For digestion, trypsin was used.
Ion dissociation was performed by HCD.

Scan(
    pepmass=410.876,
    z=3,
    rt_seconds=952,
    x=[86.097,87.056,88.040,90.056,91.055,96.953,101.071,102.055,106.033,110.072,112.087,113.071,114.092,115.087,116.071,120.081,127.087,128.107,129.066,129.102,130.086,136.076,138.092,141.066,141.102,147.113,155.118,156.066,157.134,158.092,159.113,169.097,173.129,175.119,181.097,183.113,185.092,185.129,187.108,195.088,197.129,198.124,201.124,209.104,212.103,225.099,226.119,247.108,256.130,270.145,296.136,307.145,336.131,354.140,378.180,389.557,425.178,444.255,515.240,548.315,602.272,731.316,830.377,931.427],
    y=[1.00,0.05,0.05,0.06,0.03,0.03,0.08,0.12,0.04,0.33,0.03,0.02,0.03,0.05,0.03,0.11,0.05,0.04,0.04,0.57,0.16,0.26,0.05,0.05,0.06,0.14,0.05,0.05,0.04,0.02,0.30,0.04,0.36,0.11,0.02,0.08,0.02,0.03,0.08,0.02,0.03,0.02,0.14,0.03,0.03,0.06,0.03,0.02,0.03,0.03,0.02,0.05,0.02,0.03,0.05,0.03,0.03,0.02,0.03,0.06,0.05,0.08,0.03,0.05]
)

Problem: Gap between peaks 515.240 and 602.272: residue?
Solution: The match is serine (S): gap 87.032, residue mass 87.032.

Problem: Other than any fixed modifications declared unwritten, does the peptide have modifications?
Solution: Yes. To be listed: carbamidomethylation on C10.

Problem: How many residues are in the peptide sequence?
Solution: 11 residues long.

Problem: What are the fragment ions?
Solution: 147.113: y1 +K, 307.145: y2 +C[Carbamidomethyl], 378.180: y3 +A, 515.240: y4 +H, 602.272: y5 +S, 731.316: y6 +E, 830.377: y7 +V, 931.427: y8 +T, 201.124: b2 +LS, 129.102: y1-H2O, 130.086: y1-NH3, 183.113: b2-H2O, 173.129: a2, 159.113: internal-SV-CO, 169.097: internal-SV-H2O, 187.108: internal-SV, 209.104: internal-HA, 225.099: internal-SH, 296.136: internal-SHA, 336.131: internal-ESH-H2O, 354.140: internal-ESH, 425.178: internal-ESHA, 86.097: L/I immonium, 102.055: E immonium, 110.072: H immonium

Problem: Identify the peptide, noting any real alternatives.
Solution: LSVTVESHAC[Carbamidomethyl]K
Reliability: firm

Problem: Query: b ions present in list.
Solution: b2.

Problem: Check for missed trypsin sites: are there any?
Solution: None present.

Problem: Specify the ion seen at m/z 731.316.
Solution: The m/z 731.316 peak is y6, meaning the last 6 residues (ESHACK), charge 1+.

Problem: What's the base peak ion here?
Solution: Ion L/I immonium is the peak at m/z 86.097: the immonium ion of leucine or isoleucine.